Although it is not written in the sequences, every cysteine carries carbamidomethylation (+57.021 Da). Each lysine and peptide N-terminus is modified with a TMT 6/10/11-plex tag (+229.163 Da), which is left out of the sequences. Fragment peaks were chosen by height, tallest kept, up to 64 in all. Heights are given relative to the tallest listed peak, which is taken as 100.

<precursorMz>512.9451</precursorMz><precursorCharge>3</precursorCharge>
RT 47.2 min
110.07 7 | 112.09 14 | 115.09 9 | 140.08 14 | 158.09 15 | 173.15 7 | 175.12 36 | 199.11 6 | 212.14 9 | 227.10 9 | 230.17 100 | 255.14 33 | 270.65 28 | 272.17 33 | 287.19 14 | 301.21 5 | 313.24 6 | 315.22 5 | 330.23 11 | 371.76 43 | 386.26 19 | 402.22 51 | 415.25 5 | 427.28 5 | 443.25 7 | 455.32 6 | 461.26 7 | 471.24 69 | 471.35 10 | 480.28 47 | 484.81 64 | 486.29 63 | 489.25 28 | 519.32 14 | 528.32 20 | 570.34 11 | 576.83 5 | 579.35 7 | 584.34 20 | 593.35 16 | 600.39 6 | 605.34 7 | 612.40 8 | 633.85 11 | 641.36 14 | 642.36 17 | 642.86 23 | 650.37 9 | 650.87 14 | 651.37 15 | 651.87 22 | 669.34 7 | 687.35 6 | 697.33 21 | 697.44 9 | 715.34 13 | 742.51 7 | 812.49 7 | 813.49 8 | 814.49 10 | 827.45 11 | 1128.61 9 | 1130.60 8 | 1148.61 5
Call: GDS(+79.97)PELKPR
Match probability: 99%
Modified residues: phosphorylation on S3
Molecular formula: C58[13C]8H112N15[15N]2O22P
Theoretical neutral mass: 1535.8115 Da
Explained intensity: 57%
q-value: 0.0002
Protein's organism: Homo sapiens
Neutral mass: 1535.813 Da
Order taken from the database: P4-E5
Fragment matches:
* 175.12 = y(1)
* 272.17 = y(2)
* 315.22 = y(3)(2+)
* 742.51 = y(4)
* 371.76 = y(4)(2+)
* 484.81 = y(6)(2+)
* 287.19 = b(1)
* 402.22 = b(2)
* 158.09 = y(1)-NH3
* 255.14 = y(2)-NH3
* 612.40 = y(3)-NH3
* 427.28 = y(5)-H2O(2+)
* 519.32 = y(7)-H3PO4(2+)
* 576.83 = y(8)-H3PO4(2+)
* 471.24 = b(3)-H3PO4
* 697.33 = b(5)-H3PO4
* 584.34 = b(7)-H3PO4(2+)
* 480.28 = precursor-H3PO4(3+)
* 199.11 = internal PE-CO
* 227.10 = internal PE
* 455.32 = internal KP
* 471.35 = internal LK
* 600.39 = internal ELK
* 697.44 = internal PELK
* 112.09 = immonium R-NH3
* 230.17 = cleaved tag

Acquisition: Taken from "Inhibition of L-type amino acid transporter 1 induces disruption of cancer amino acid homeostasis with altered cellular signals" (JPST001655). Sample species: Homo sapiens. Experimental condition: material: biliary tract cancer cells; strain: KKU-100; time: 15 min; extract: Fe(III)-IMAC phosphopeptide enrichment. The digest was prepared with trypsin. Analysis was carried out on Q Exactive.